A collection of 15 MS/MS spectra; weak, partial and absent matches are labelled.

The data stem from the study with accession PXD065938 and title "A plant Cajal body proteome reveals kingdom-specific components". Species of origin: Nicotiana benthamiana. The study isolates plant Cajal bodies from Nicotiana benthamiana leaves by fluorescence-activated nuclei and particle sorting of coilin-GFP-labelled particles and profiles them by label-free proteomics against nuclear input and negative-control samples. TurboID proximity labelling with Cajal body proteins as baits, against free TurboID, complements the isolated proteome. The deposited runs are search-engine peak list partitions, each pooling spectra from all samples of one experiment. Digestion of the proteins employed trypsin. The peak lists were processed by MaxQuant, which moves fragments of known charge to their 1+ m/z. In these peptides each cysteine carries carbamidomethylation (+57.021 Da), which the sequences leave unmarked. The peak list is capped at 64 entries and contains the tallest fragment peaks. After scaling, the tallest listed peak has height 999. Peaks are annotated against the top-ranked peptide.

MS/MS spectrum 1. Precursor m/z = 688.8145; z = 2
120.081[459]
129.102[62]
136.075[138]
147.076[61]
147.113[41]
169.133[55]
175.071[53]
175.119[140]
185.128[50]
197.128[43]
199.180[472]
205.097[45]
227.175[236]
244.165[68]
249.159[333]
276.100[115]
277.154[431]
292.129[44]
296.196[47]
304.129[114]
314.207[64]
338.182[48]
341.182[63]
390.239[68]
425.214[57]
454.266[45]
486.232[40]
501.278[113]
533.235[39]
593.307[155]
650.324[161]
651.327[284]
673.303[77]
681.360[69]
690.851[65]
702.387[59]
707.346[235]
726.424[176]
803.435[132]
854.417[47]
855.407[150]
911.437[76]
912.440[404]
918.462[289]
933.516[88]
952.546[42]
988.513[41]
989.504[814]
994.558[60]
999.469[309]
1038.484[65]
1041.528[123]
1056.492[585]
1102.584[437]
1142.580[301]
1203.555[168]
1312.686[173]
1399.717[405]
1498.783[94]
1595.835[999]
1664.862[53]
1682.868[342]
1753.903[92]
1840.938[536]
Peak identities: y1 (175.119), y2 (338.182), y3 (425.214), y5 (593.307), y6 (650.324), y8 (854.417), y9 (911.437), b2 (175.071), b3-H2O (304.129), a2 (147.076), imm(F) (120.081), imm(Y) (136.075)
Candidate sequences:
1. SSFGSGGFGPASYR, probability 90%
PTMs: none
Formula: C61H85N17O20
Precursor mass error: -0.9 ppm
Matched intensity: 13%
Order taken from the database: F3-S5, G7-F8, P10-A11

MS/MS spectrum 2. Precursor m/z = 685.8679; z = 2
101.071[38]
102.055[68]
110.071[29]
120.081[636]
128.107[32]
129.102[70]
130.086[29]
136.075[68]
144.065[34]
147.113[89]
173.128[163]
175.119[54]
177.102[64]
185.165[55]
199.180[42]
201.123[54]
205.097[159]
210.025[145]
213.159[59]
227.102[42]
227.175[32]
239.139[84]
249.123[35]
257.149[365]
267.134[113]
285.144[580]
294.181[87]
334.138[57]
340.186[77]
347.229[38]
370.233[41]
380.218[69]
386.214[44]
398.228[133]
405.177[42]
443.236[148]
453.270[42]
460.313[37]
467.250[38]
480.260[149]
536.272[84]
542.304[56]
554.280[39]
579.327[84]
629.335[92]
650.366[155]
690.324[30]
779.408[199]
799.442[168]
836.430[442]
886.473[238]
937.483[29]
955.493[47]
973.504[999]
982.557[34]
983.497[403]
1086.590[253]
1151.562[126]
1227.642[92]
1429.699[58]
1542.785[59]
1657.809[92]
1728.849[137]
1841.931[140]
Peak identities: y1 (175.119), y4 (386.214), y5 (443.236), y6 (542.304), y7 (629.335), y9 (799.442), y10 (886.473), y11 (973.504), y12 (1086.590), b2 (285.144), b3 (398.228), y11-H2O (955.493), b2-H2O (267.134), b3-H2O (380.218), b4-H2O (467.250), b5-H2O (554.280), a1 (144.065), a2 (257.149), a3 (370.233), internal IS-CO (173.128), internal LI-CO (199.180), internal IS (201.123), internal LI (227.175), imm(E) (102.055)
Candidate sequences:
1. (ac)-ELISSLGSVGGPGR, probability 65%

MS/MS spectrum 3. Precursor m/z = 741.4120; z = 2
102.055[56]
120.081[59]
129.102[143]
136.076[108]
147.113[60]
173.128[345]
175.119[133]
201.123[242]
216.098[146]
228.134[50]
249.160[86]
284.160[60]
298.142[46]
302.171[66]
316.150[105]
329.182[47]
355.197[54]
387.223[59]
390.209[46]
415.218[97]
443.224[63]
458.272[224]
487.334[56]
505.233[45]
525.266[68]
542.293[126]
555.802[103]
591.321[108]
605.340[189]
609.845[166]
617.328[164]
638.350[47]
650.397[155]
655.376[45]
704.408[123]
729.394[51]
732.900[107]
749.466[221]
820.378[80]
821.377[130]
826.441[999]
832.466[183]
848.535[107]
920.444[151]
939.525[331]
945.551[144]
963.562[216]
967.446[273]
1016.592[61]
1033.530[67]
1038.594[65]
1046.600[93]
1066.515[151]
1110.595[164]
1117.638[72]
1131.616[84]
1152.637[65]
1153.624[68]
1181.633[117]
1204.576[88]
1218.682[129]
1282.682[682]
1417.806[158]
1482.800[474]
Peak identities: y1 (175.119), y7 (729.394), y8 (826.441), y9 (939.525), y10 (1038.594), y11 (1152.637), b2 (216.098), b3 (329.182), b4 (443.224), b5 (542.293), b6 (655.376), b5-NH3 (525.266), b6-NH3 (638.350)
Candidate sequences:
1. TNLNVLPPTDLAGR at M+1, probability 99%
PTMs: none
Formula: C64H109N19O21
Matched intensity: 24%
Order taken from the database: T1-N2, P8-G13

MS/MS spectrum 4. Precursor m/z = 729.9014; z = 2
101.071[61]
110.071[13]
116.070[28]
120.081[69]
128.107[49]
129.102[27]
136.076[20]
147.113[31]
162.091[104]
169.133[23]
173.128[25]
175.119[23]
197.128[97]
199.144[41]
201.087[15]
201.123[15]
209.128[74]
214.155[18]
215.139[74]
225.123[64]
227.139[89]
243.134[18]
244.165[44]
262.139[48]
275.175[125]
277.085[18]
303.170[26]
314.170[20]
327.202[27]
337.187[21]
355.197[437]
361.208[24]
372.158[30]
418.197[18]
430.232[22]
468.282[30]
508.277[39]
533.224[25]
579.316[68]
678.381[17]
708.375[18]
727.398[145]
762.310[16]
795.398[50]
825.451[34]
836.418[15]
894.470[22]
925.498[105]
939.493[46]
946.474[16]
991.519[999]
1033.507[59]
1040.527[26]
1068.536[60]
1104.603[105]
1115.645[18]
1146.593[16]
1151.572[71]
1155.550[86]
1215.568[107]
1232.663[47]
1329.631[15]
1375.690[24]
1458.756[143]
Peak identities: y1 (175.119), y7 (795.398), y8 (894.470), y9 (991.519), y10 (1104.603), y11 (1232.663), b2 (227.139), b3 (355.197), b4 (468.282), b2-H2O (209.128), b3-H2O (337.187), a1 (128.107), a2 (199.144), a3 (327.202), internal PV-CO (169.133), internal PV (197.128), internal EA (201.087), imm(Q) (101.071), imm(Y) (136.076)
Candidate sequences:
1. (ac)-IAQIPVSEAYLGR, probability 85%
PTMs: acetylation on the N-terminus
Formula: C66H107N17O20
Precursor mass error: +0.3 ppm
Matched intensity: 52%
Order taken from the database: I1-A2, S7-G12

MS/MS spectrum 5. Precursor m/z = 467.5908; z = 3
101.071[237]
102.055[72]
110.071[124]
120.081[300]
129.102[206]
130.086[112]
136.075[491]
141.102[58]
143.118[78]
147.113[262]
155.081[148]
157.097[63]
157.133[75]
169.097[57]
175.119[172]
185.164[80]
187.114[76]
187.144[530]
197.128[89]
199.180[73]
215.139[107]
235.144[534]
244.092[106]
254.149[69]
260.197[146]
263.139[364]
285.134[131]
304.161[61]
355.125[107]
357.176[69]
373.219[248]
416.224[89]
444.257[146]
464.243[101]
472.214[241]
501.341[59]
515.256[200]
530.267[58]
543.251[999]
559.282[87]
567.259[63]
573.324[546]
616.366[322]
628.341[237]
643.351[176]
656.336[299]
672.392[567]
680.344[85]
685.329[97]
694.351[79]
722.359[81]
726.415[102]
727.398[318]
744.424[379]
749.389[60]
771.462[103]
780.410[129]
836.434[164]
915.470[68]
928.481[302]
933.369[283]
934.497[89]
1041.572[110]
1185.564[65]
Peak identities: y1 (147.113), y2 (260.197), y3(2+) (187.144), y4 (501.341), y5 (616.366), y6 (744.424), b4 (472.214), b5 (543.251), b6 (656.336), y1-H2O (129.102), y1-NH3 (130.086), y6-H2O (726.415), y6-NH3 (727.398), a5 (515.256), a6 (628.341), internal LQD (357.176), imm(Q) (101.071), imm(E) (102.055)
Candidate sequences:
1. GREEALQDQLLK at M+1, probability 99%
PTMs: none
Formula: C59H102N18O21
Matched intensity: 40%
Order taken from the database: G1-E4

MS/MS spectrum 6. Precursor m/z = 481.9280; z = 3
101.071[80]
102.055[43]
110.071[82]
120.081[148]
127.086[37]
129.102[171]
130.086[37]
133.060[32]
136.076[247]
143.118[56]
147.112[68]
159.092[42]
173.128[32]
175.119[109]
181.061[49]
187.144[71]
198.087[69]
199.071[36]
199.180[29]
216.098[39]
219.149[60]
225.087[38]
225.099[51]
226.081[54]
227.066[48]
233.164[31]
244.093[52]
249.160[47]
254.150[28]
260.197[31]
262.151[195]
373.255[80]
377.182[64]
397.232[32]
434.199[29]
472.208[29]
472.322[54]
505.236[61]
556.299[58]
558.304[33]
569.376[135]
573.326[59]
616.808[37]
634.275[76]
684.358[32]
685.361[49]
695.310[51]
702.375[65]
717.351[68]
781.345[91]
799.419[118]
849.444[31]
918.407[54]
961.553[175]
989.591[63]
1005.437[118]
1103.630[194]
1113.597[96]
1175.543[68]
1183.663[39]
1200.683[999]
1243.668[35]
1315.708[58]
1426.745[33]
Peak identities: y1 (175.119), y3 (373.255), y4 (472.322), y5 (569.376), y8 (989.591), y9 (1103.630), y10 (1200.683), y11 (1315.708), b2 (244.093), y10-NH3 (1183.663), b2-H2O (226.081), b2-NH3 (227.066), b6-NH3 (695.310), a1 (101.071), a2 (216.098), imm(Y) (136.076)
Candidate sequences:
1. QDPNTRYPVVVR, probability 99%
PTMs: none
Formula: C63H102N20O19
Precursor mass error: -0.6 ppm
Matched intensity: 43%
Order taken from the database: T5-Y7

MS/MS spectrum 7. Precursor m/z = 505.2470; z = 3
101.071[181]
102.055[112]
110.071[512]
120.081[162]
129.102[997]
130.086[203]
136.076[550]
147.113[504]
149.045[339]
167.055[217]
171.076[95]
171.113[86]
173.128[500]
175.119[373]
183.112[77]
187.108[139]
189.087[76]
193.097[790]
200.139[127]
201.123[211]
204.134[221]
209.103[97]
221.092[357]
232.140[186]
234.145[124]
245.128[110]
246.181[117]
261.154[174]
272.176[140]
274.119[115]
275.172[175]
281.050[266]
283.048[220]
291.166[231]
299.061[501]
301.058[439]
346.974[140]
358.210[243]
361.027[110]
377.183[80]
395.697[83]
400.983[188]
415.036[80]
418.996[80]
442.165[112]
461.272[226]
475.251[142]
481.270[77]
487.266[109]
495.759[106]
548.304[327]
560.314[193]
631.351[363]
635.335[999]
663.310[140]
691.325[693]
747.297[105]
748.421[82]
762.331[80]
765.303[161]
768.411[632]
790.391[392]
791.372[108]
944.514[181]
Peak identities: y1 (147.113), y2 (234.145), y3 (291.166), y5 (461.272), y6 (548.304), y7 (635.335), y8 (748.421), b2 (200.139), b7 (765.303), y1-H2O (129.102), y1-NH3 (130.086), b2-NH3 (183.112), b7-H2O (747.297), imm(E) (102.055)
Candidate sequences:
1. AKSEM(ox)DSLSSGIGSK at M+1, probability 99%
PTMs: oxidation on M5
Formula: C60H105N17O26S
Matched intensity: 27%
Order taken from the database: A1-K2, S3-S7, G11-I12

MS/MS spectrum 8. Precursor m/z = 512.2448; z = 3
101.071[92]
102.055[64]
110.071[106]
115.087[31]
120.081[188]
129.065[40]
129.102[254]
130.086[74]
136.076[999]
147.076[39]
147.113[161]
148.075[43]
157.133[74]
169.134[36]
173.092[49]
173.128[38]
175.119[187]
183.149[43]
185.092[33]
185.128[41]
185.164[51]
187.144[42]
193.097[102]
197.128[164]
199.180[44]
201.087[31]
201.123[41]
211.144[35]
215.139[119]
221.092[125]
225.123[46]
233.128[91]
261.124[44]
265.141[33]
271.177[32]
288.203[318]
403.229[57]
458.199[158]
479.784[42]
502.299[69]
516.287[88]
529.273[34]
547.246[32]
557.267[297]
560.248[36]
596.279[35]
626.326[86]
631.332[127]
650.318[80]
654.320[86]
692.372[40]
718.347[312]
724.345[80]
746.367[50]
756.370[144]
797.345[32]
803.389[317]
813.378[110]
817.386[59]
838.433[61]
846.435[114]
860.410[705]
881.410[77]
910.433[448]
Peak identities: y1 (175.119), y2 (288.203), y5 (516.287), y7 (718.347), y8 (881.410), b4 (458.199), b5 (557.267), b6 (654.320), b7 (817.386), y2-NH3 (271.177), b4-NH3(2+) (221.092), a5 (529.273), a6 (626.326), imm(E) (102.055), imm(Y) (136.076)
Candidate sequences:
1. GRDEVPYSN(deam)GNGLR, probability 95%
PTMs: deamidation on N9
Formula: C63H99N21O24
Precursor mass error: -3.0 ppm
Matched intensity: 38%
Order taken from the database: G1-E4, S8-N9, G10-G12

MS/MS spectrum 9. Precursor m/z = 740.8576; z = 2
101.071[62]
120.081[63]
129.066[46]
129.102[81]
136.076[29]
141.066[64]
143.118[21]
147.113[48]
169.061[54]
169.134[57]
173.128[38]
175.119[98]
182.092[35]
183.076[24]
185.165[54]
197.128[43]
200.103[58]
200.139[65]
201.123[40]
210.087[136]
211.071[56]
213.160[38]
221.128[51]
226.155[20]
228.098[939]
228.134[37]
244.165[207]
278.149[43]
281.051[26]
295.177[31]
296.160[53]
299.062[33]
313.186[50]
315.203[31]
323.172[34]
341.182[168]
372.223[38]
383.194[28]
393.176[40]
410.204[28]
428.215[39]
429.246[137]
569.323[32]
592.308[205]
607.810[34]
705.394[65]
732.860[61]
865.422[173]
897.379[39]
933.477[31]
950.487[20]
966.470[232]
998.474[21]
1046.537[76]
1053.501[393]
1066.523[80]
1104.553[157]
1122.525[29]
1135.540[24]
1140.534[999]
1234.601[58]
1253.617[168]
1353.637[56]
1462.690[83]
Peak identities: y1 (147.113), y2 (244.165), y3 (315.203), y4 (372.223), y5 (429.246), y6 (592.308), y7 (705.394), y8 (865.422), y9 (966.470), y10 (1053.501), y11 (1140.534), y12 (1253.617), b2 (228.098), b3 (341.182), b4 (428.215), y1-H2O (129.102), y2-H2O (226.155), y11-H2O (1122.525), b2-H2O (210.087), b2-NH3 (211.071), b3-H2O (323.172), b4-H2O (410.204), a2 (200.103), a3 (313.186), internal GA-CO (101.071), internal GA (129.066), internal IS-CO (173.128), internal NI-CO (200.139), internal IS (201.123), internal NI (228.134), imm(Y) (136.076)
Candidate sequences:
1. (ac)-ANISSTCIYGGAPK, probability 65%

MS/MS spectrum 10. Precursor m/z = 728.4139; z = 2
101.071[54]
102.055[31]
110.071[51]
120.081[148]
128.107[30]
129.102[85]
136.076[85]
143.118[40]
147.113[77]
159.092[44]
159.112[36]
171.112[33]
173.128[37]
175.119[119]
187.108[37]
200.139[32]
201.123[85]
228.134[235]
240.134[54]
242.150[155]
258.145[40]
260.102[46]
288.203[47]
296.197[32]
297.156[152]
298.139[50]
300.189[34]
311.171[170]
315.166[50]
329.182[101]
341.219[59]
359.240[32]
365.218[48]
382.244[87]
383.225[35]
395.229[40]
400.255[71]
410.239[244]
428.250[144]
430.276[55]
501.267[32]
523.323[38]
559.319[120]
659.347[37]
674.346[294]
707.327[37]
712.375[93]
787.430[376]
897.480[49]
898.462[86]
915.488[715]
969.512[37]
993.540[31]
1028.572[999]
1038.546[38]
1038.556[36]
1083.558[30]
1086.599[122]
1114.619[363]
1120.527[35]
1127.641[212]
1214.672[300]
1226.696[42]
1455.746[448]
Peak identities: y1 (175.119), y2 (288.203), y3 (359.240), y4 (430.276), y5 (559.319), y6 (674.346), y7 (787.430), y8 (915.488), y9 (1028.572), y10 (1127.641), y11 (1214.672), b3 (242.150), b4 (329.182), b5 (428.250), y8-H2O (897.480), y8-NH3 (898.462), b4-H2O (311.171), b5-H2O (410.239), b6-H2O (523.323), a2 (101.071), a5 (400.255), internal GI-CO (143.118), internal SV-CO (159.112), internal GI (171.112), internal IS-CO (173.128), internal SV (187.108), internal IS (201.123), internal GIS-H2O (240.134), internal GIS (258.145), internal ISV (300.189), internal VIQ (341.219), imm(E) (102.055)
Candidate sequences:
1. AGISVIQIDEAALR, probability 75%

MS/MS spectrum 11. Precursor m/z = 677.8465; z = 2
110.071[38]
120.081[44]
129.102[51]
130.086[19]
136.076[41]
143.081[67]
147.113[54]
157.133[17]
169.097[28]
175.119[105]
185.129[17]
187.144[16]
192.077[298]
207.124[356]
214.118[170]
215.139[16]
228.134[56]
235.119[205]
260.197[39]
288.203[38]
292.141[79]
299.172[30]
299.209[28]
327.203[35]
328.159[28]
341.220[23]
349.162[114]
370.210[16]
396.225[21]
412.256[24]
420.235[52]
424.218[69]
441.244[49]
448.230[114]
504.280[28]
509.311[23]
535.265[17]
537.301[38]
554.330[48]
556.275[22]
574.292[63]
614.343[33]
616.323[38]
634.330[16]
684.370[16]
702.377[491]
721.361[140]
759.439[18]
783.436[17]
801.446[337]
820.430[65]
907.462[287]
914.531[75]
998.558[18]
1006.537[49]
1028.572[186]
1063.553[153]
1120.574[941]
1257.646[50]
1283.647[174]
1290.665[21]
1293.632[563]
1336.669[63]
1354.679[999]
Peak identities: y1 (175.119), y6 (574.292), y7 (721.361), y8 (820.430), y9 (907.462), y10 (1006.537), y11 (1063.553), y12 (1120.574), b2 (235.119), b3 (292.141), b4 (349.162), b5 (448.230), b6 (535.265), b7 (634.330), b7-H2O (616.323), a2 (207.124), a5 (420.235), parent (1354.679), internal GGV (214.118), imm(H) (110.071), imm(F) (120.081)
Candidate sequences:
1. (+26)-AHGGVSVFGGVGER, probability 85%
PTMs: an acetaldehyde adduct on the N-terminus
Precursor mass error: -0.4 ppm
Matched intensity: 55%
Order taken from the database: A1-H2, G9-E13

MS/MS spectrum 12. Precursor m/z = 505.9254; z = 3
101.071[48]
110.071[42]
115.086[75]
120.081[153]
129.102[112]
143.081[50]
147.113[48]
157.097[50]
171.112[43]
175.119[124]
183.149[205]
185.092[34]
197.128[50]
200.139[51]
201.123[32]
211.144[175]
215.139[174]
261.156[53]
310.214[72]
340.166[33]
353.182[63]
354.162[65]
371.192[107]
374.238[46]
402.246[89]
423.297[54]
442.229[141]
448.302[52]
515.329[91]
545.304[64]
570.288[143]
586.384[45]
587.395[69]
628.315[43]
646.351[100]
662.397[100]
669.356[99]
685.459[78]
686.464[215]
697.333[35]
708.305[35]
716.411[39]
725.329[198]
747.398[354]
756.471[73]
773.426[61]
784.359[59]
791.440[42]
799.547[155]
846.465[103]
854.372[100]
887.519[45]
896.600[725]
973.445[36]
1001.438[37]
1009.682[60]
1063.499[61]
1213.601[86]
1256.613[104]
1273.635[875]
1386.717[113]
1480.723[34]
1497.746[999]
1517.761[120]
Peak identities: no ion series assigned
Candidate sequences: none found

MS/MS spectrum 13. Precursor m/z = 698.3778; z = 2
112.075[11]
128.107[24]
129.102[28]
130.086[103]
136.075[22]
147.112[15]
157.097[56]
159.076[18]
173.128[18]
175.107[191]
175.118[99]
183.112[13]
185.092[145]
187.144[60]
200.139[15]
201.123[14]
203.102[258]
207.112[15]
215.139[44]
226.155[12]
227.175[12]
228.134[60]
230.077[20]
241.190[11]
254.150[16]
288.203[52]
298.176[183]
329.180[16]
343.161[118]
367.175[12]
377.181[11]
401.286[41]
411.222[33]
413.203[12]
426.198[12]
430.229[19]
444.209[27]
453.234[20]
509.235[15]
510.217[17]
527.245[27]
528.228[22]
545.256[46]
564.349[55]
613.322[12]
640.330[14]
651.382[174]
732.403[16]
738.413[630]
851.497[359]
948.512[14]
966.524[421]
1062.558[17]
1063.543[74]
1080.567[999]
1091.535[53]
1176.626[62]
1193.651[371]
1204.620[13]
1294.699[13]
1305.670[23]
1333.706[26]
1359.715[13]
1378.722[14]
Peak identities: y1 (175.118), y2 (288.203), y3 (401.286), y4 (564.349), y5 (651.382), y6 (738.413), y7 (851.497), y8 (966.524), y9 (1080.567), y10 (1193.651), y11 (1294.699), b2 (203.102), b4 (430.229), b5 (545.256), y8-H2O (948.512), y9-H2O (1062.558), y9-NH3 (1063.543), y10-NH3 (1176.626), b2-H2O (185.092), b3-H2O (298.176), b4-NH3 (413.203), b5-H2O (527.245), b5-NH3 (528.228), b6-H2O (640.330), a2 (175.107), internal LS-CO (173.128), internal LS-H2O (183.112), internal TI-CO (187.144), internal IN-CO (200.139), internal LS (201.123), internal TI (215.139), internal LL (227.175), internal IN (228.134), internal ND (230.077), internal TIN (329.180), internal IND (343.161), internal TIND (444.209), imm(Y) (136.075)
Candidate sequences:
1. TTINDLSSYLLR, probability 99%
PTMs: none
Formula: C61H102N16O21
Precursor mass error: +0.4 ppm
Matched intensity: 89%
Order taken from the database: none

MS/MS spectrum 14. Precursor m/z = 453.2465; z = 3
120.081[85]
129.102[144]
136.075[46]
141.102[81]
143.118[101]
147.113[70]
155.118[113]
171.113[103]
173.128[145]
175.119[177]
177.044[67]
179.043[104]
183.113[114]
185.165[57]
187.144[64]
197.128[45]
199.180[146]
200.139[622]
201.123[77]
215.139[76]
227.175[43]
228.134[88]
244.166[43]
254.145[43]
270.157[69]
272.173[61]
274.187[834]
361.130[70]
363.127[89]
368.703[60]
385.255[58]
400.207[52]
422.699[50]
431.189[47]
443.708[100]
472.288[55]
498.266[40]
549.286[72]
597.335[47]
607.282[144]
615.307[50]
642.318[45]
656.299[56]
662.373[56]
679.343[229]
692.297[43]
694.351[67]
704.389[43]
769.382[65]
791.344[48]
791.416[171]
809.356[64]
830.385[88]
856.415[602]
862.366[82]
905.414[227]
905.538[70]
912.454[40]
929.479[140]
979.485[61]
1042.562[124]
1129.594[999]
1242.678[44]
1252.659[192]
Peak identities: y1 (175.119), y2 (274.187), y5 (615.307), y8 (929.479), y9 (1042.562), y10 (1129.594), y11 (1242.678), b2 (228.134), y8-NH3 (912.454), a2 (200.139)
Candidate sequences:
1. NISLSARPEDVR at M+1, probability 99%
PTMs: none
Formula: C56H97N19O20
Matched intensity: 38%
Order taken from the database: S5-R7, P8-D10

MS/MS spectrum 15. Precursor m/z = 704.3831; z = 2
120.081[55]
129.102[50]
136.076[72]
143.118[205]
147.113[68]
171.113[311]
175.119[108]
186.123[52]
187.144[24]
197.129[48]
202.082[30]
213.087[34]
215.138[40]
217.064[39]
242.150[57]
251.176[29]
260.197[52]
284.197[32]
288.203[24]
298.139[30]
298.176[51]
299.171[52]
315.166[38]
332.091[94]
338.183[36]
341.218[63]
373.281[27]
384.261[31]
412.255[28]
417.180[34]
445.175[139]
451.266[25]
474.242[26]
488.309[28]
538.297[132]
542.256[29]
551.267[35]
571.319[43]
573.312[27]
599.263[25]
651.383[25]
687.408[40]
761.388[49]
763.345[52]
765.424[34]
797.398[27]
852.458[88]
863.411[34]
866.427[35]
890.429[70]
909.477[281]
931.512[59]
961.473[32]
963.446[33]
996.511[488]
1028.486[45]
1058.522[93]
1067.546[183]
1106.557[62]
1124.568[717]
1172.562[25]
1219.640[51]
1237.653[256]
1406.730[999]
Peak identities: y1 (175.119), y2 (288.203), y3 (451.266), y4 (538.297), y5 (651.383), y6 (765.424), y7 (852.458), y8 (909.477), y9 (996.511), y10 (1067.546), y11 (1124.568), y12 (1237.653), b2 (171.113), b3 (284.197), b4 (341.218), b5 (412.255), y11-H2O (1106.557), y12-H2O (1219.640), a2 (143.118), a5 (384.261), internal SN (202.082), internal IGA (242.150), internal SNI (315.166), imm(Y) (136.076)
Candidate sequences:
1. AVIGASGSNISYIR, probability 99%
PTMs: none
Formula: C61H102N18O20
Precursor mass error: -0.1 ppm
Matched intensity: 55%
Order taken from the database: A1-V2